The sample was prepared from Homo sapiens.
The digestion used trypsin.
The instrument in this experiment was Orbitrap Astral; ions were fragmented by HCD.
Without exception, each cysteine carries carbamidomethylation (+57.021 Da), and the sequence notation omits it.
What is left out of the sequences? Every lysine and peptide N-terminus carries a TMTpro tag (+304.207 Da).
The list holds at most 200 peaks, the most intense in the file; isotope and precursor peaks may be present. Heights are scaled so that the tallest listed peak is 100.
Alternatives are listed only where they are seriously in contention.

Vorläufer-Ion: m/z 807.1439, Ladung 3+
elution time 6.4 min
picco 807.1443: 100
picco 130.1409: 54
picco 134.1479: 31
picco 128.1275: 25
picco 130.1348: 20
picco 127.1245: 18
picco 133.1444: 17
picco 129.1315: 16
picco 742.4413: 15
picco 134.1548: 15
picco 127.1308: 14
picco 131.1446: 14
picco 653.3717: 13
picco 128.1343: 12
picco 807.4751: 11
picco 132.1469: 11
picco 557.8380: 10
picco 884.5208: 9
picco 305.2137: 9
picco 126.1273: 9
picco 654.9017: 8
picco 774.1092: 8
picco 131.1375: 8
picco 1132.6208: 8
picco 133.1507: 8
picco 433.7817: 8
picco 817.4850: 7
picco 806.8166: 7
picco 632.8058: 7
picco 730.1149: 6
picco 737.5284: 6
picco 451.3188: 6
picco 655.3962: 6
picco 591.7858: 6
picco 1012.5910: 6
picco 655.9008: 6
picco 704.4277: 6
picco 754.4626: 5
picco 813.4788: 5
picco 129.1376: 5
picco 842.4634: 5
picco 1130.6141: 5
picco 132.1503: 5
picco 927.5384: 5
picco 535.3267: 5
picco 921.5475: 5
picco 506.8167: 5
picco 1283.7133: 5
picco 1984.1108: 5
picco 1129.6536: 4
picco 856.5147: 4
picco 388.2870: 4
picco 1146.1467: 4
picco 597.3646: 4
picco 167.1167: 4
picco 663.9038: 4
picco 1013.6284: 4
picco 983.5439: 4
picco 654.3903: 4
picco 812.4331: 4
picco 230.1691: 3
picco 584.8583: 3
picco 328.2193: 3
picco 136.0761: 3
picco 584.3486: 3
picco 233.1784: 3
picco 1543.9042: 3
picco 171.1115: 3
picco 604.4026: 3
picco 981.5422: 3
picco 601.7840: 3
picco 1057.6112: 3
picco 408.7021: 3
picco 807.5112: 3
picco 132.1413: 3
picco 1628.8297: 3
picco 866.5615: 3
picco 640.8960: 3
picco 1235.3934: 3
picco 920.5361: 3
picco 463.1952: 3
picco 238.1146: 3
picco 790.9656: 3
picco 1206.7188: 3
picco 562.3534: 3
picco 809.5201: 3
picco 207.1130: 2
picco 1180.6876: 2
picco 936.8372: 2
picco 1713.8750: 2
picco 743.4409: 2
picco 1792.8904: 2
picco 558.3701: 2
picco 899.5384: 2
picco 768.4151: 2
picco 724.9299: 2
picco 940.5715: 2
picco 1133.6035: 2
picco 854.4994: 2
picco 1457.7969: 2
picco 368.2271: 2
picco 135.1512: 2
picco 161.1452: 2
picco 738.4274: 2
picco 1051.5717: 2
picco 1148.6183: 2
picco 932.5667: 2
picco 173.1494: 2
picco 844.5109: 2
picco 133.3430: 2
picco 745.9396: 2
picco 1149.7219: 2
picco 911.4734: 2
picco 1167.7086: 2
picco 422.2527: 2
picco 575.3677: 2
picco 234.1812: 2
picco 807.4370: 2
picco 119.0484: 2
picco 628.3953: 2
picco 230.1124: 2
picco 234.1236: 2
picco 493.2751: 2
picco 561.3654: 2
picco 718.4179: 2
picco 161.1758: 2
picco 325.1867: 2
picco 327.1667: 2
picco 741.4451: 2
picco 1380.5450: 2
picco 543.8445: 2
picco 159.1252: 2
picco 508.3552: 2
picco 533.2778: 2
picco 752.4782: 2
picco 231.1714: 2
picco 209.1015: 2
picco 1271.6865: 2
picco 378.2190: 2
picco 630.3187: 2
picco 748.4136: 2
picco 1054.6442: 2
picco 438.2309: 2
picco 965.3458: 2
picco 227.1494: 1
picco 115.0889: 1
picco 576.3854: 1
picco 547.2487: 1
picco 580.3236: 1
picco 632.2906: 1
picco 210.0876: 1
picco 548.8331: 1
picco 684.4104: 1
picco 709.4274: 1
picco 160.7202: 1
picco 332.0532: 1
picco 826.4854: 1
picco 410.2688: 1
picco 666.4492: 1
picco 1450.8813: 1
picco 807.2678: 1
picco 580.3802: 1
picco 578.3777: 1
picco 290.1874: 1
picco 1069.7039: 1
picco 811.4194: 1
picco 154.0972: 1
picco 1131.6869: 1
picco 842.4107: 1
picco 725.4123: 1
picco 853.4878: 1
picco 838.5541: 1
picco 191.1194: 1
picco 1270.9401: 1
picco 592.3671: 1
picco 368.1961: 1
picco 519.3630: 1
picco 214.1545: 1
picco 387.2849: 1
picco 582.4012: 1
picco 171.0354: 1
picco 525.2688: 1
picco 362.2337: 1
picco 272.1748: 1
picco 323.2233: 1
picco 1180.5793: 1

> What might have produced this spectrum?
KEFTPPVQAAYQK (confidence 99%)

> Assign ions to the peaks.
451.3188 (y1); 290.1874 (y2^2); 742.4413 (y3); 813.4788 (y4); 884.5208 (y5); 1012.5910 (y6); 653.3717 (y9^2); 737.5284 (b1); 866.5615 (b2); 433.7817 (b2^2); 1013.6284 (b3); 557.8380 (b4^2); 654.9017 (b6^2); 704.4277 (b7^2); 561.3654 (y2-H2O); 562.3534 (y2-NH3); 725.4123 (y3-NH3); 548.8331 (b4-H2O^2); 597.3646 (b5-H2O^2); 838.5541 (a2); 807.1443 (parent^3); 325.1867 (internal PVQ); 493.2751 (internal PPVQA); 136.0761 (imm(Y)); 305.2137 (tag ion); 126.1273 (tag reporter); 127.1245 (tag reporter); 127.1308 (tag reporter); 128.1275 (tag reporter); 128.1343 (tag reporter); 129.1315 (tag reporter); 129.1376 (tag reporter); 130.1348 (tag reporter); 130.1409 (tag reporter); 131.1375 (tag reporter); 131.1446 (tag reporter); 132.1413 (tag reporter); 132.1469 (tag reporter); 132.1503 (tag reporter); 133.1444 (tag reporter); 133.1507 (tag reporter); 134.1479 (tag reporter); 134.1548 (tag reporter); 135.1512 (tag reporter); 743.4409 (y3 isotope); 807.4751 (parent^3 isotope)

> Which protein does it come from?
Hemoglobin subunit beta (HBB, P68871), residues 121 to 133.

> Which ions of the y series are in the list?
y1, y2, y3, y4, y5, y6 and y9.

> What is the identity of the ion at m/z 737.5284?
Identity of m/z 737.5284: b1 - the first residue (K), charge 1+.

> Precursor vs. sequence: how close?
The deviation from the calculated m/z of 807.1437 is +0.2 ppm.